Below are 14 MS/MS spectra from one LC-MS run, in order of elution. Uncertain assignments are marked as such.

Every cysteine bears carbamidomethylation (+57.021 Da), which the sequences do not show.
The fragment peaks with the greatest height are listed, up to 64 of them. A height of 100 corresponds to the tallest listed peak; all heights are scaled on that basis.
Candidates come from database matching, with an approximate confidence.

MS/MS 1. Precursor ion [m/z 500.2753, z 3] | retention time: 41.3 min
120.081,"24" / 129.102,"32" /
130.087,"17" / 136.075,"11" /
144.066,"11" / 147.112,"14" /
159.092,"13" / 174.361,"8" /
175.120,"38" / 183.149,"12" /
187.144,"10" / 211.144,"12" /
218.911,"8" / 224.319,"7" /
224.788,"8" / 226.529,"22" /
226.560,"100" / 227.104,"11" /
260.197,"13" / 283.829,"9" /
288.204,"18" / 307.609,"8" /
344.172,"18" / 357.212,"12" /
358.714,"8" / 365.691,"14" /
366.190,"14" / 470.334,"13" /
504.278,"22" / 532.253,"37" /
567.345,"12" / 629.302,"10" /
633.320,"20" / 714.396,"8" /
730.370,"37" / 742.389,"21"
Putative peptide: KLDPITTPESELR
Certainty: 99%
Protein match: Uncharacterized protein (FOMPIDRAFT_72744, S8DWP1)
Annotation: y1 +R at 175.12; y2 +L at 288.20; y4 +SE at 504.28; y5 +E at 633.32; y6 +P at 730.37; y6++ at 365.69; b3 +KLD at 357.21; b5 +PI at 567.35

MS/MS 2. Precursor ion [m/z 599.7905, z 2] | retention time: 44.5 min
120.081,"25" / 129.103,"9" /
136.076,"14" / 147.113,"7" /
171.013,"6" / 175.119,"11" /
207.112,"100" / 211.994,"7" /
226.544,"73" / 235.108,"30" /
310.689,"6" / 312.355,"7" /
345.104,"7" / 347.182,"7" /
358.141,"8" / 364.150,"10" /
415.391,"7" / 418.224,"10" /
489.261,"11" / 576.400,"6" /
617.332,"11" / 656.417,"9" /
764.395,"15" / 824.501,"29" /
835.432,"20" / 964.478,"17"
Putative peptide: SFEAFQAAAEK
Certainty: 99%
Protein match: Phytocyanin domain-containing protein (FOMPIDRAFT_1022156, S8EG36)
Annotation: y1 +K at 147.11; y4 +AAE at 418.22; y5 +A at 489.26; y6 +Q at 617.33; y7 +F at 764.40; y8 +A at 835.43; y9 +E at 964.48; b2 +SF at 235.11; b3 +E at 364.15; y1-H2O at 129.10; a2 at 207.11; imm(F) at 120.08

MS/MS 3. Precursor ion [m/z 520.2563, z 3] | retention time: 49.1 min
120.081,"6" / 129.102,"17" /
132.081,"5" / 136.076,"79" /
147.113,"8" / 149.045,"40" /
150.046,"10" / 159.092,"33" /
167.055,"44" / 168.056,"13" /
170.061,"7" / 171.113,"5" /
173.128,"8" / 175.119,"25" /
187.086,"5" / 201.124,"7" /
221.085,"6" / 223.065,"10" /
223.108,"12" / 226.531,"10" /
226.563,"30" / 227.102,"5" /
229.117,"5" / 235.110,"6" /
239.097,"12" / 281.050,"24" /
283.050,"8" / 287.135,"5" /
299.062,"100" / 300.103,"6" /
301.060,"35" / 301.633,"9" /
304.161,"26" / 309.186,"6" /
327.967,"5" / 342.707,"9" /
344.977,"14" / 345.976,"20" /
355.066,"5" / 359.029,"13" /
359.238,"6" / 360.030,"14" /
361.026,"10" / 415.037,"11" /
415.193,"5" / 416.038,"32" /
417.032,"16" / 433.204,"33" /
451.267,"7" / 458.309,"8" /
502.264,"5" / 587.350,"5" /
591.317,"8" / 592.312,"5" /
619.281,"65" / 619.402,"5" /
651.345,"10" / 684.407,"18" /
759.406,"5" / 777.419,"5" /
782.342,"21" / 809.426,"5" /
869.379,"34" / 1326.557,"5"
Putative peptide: LDKYAVSYWEER
Certainty: 99%
Protein match: beta-glucosidase (FOMPIDRAFT_80649, S8DU32)
Annotation: y1 +R at 175.12; y2 +E at 304.16; y3 +E at 433.20; y4 +W at 619.28; y5 +Y at 782.34; y6 +S at 869.38; b2 +LD at 229.12; b5 +KYA at 591.32; b7 +VS at 777.42; y2-NH3 at 287.14; y3-H2O at 415.19; y4-NH3++ at 301.63; b4-H2O at 502.26; b7-H2O at 759.41; a2 at 201.12; imm(Y) at 136.08; imm(W) at 159.09

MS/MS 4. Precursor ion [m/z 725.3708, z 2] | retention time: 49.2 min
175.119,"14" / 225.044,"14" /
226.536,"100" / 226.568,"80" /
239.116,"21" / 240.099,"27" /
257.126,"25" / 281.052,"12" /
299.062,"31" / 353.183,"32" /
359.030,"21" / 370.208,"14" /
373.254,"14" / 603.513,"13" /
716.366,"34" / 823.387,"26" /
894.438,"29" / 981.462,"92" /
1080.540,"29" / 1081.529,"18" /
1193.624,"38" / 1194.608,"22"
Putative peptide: QQLVSAGYDDVVR
Certainty: 99%
Protein match: Uncharacterized protein (FOMPIDRAFT_1021091, S8ESN2)
Annotation: y1 +R at 175.12; y3 +VV at 373.25; y7 at 823.39; y8 +A at 894.44; y9 +S at 981.46; y10 +V at 1080.54; y11 +L at 1193.62; b2 +QQ at 257.13; b3 +L at 370.21; b2-H2O at 239.12; b2-NH3 at 240.10; b3-NH3 at 353.18; parent-H2O++ at 716.37

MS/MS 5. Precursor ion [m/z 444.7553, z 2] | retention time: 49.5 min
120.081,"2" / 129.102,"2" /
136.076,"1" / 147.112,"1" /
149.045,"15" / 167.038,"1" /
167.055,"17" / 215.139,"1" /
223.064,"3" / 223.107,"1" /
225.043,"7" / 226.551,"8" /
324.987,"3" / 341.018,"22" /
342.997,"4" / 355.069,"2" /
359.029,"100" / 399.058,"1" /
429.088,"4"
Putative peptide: ELTLDGIK
Certainty: 60%
Annotation: y1 +K at 147.11; y1-H2O at 129.10; a2 at 215.14

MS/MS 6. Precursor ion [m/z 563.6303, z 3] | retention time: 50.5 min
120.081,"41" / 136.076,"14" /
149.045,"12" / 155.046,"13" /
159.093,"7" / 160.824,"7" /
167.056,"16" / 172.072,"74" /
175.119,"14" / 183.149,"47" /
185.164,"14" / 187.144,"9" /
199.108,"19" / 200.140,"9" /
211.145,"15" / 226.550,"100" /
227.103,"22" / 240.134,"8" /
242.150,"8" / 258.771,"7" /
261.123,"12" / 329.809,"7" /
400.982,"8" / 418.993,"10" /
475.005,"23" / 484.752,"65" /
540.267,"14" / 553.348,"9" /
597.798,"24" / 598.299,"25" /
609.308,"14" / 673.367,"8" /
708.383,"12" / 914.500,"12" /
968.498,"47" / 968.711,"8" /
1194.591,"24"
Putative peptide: GNLPLPEPYVHEAPR
Certainty: 90%
Protein match: 60S ribosomal protein L13 (FOMPIDRAFT_1028210, S8EI22)
Annotation: y1 +R at 175.12; y5 at 609.31; y6 +V at 708.38; y8 +PY at 968.50; y8++ at 484.75; y10 +PE at 1194.59; y10++ at 597.80; b2 +GN at 172.07; y9-H2O++ at 540.27; b2-NH3 at 155.05; int(LP-CO) at 183.15; int(PE-CO) at 199.11; int(LP) at 211.15; int(PE) at 227.10; int(PY) at 261.12; imm(Y) at 136.08; y10++ M+1 at 598.30

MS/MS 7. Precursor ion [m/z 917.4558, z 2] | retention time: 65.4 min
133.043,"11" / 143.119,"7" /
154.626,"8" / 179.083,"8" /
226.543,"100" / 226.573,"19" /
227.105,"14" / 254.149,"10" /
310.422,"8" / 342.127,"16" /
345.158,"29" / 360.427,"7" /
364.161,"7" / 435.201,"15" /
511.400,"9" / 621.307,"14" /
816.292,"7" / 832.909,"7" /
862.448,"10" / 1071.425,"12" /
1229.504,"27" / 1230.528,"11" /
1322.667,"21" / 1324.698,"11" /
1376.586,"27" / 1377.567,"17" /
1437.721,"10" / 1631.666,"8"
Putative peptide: AVPEDPSYLQISVACGK
Certainty: 90%
Protein match: Squalene synthase (FOMPIDRAFT_1023447, S8ED48)
Annotation: y3 +CGK at 364.16; y4 +A at 435.20; y6 +SV at 621.31; y8 +QI at 862.45; y12 at 1322.67; y13 +D at 1437.72; a2 at 143.12; imm(C(cam)) at 133.04

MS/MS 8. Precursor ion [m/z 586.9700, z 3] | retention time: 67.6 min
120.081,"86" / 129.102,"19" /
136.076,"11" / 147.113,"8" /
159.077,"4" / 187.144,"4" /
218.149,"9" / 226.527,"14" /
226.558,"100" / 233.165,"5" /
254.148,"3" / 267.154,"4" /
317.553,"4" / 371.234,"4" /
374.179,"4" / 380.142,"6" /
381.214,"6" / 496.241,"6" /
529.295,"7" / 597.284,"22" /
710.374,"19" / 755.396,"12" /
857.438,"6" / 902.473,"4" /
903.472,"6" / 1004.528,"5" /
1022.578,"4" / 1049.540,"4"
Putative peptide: ASLKEPEFFITDYAK
Certainty: 99%
Protein match: Ubiquitin-activating enzyme E1 1 (FOMPIDRAFT_1022284, S8EFE0)
Annotation: y1 +K at 147.11; y2 +A at 218.15; y3 +Y at 381.21; y4 +D at 496.24; y5 +T at 597.28; y6 +I at 710.37; y7 +F at 857.44; y8 +F at 1004.53; b2 +AS at 159.08; b5 +LKE at 529.30; b7 +PE at 755.40; b8 +F at 902.47; b9 +F at 1049.54; y1-H2O at 129.10; b3-H2O at 254.15; imm(F) at 120.08; imm(Y) at 136.08

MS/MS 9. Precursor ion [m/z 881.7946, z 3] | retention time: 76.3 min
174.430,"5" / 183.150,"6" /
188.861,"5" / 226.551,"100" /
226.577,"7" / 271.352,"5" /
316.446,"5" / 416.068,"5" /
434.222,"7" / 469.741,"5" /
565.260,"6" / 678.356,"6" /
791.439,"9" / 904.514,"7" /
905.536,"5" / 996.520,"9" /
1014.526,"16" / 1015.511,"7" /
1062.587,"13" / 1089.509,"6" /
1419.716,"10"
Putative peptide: KGGTITPANSSPLNDGASALILMSAEK
Certainty: 90%
Annotation: y4 at 434.22; y5 +M at 565.26; y6 +L at 678.36; y7 +I at 791.44; y8 +L at 904.51; y10 +SA at 1062.59; y14 at 1419.72; b11 at 1014.53; b11-H2O at 996.52

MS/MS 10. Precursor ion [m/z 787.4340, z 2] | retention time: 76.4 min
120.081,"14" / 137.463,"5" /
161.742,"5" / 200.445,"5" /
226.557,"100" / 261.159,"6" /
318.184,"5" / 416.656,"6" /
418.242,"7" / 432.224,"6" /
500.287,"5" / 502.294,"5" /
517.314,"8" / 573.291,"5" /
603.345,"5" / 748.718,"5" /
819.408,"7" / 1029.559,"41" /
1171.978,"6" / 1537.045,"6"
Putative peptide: LGFAGVPITDTGALGGK
Certainty: 90%
Annotation: y3 +GGK at 261.16; y6 +GAL at 502.29; y7 +T at 603.35; y9 +TD at 819.41; y11 +PI at 1029.56; b3 +LGF at 318.18; imm(F) at 120.08

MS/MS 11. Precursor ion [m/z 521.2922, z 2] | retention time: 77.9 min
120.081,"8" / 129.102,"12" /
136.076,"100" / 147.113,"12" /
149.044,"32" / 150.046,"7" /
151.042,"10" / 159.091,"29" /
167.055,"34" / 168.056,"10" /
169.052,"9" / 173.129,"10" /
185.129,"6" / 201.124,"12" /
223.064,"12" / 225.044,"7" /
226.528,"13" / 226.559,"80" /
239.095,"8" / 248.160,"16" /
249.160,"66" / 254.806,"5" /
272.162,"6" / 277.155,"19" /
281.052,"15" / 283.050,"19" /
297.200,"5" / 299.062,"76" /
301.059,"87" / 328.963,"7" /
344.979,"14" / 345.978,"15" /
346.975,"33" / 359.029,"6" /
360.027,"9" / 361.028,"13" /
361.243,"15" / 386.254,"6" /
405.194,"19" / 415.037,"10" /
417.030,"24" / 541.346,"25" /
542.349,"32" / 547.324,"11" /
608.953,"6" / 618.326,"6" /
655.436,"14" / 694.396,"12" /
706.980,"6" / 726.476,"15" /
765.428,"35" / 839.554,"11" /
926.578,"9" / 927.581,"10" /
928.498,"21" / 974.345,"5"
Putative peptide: LYAFWITK
Certainty: 99%
Annotation: y1 +K at 147.11; y2 +T at 248.16; y3 +I at 361.24; y4 +W at 547.32; y5 +F at 694.40; y6 +A at 765.43; y7 +Y at 928.50; b2 +LY at 277.16; y1-H2O at 129.10; a2 at 249.16; int(AFW) at 405.19; imm(F) at 120.08; imm(Y) at 136.08; imm(W) at 159.09

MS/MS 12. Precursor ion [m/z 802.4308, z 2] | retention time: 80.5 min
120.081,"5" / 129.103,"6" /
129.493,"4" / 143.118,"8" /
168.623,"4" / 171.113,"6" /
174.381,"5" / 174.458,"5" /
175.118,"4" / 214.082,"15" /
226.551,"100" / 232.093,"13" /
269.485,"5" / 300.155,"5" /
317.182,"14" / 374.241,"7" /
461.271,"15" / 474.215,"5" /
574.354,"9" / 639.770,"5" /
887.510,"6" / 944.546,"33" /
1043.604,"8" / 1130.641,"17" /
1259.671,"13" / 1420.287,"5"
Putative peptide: SSGLESVGEAILSVQK
Certainty: 99%
Protein match: NAD-binding protein (FOMPIDRAFT_118521, S8E0G7)
Annotation: y3 +VQK at 374.24; y4 +S at 461.27; y5 +L at 574.35; y8 +EAI at 887.51; y9 +G at 944.55; y10 +V at 1043.60; y11 +S at 1130.64; y12 +E at 1259.67; b3 +SSG at 232.09; b5 +LE at 474.22; y1-H2O at 129.10; b3-H2O at 214.08; int(GL-CO) at 143.12; int(GL) at 171.11; int(GLE) at 300.16

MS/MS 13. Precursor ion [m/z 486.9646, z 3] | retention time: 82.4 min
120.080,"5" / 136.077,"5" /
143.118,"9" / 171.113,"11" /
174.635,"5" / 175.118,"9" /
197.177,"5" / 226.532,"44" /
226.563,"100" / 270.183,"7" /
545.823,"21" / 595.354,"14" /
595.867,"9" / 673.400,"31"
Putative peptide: IGVVGLTLFDLRR
Certainty: 90%
Annotation: y1 +R at 175.12; y9++ at 545.82; y10++ +V at 595.35; y12++ +GV at 673.40; b2 +IG at 171.11; b3 +V at 270.18; a2 at 143.12; imm(F) at 120.08

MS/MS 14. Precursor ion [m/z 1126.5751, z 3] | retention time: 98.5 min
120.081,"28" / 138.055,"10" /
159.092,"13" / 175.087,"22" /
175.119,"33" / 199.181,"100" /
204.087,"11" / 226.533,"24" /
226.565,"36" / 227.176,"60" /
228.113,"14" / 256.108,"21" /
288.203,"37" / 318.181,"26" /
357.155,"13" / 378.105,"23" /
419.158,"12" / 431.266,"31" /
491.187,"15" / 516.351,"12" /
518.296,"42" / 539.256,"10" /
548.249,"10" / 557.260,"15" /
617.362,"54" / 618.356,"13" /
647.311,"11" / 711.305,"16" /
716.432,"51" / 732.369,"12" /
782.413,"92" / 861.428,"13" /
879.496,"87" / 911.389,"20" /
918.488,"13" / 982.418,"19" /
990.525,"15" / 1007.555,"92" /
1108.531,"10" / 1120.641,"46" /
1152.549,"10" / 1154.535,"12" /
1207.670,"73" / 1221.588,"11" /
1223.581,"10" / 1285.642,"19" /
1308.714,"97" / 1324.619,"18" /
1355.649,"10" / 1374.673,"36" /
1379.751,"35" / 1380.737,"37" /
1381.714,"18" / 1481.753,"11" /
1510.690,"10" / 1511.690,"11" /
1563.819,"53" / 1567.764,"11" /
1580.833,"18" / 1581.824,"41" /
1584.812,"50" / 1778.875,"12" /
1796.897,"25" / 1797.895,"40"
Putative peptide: IIFGLMNEPHDLTVSEW(+15.99)ATSLQYVVTELR
Certainty: 99%
Protein match: cellulase (FOMPIDRAFT_100175, S8EE09)
Annotation: y1 +R at 175.12; y2 +L at 288.20; y4 +TE at 518.30; y5 +V at 617.36; y6 +V at 716.43; y7 +Y at 879.50; y8 +Q at 1007.56; y9 +L at 1120.64; y10 +S at 1207.67; y11 +T at 1308.71; y12 +A at 1379.75; y13 +W(+15.99) at 1581.82; y15 +SE at 1797.90; b2 +II at 227.18; b4 +FG at 431.27; b8 at 918.49; b13 at 1481.75; b14 +V at 1580.83; b16 +SE at 1796.90; y8-NH3 at 990.53; y13-H2O at 1563.82; y13-H2O++ at 782.41; y27-NH3++ at 1567.76; b13-H2O++ at 732.37; b16-H2O at 1778.88; a2 at 199.18; int(IFG) at 318.18; int(SEW(+15.99)) at 419.16; imm(F) at 120.08; imm(W) at 159.09

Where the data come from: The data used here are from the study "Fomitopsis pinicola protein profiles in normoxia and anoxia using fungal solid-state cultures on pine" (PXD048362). Sample: Fomitopsis pinicola. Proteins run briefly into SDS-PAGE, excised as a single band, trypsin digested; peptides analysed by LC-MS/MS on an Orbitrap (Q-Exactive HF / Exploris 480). Protease: trypsin. Acquired on Orbitrap Exploris 480.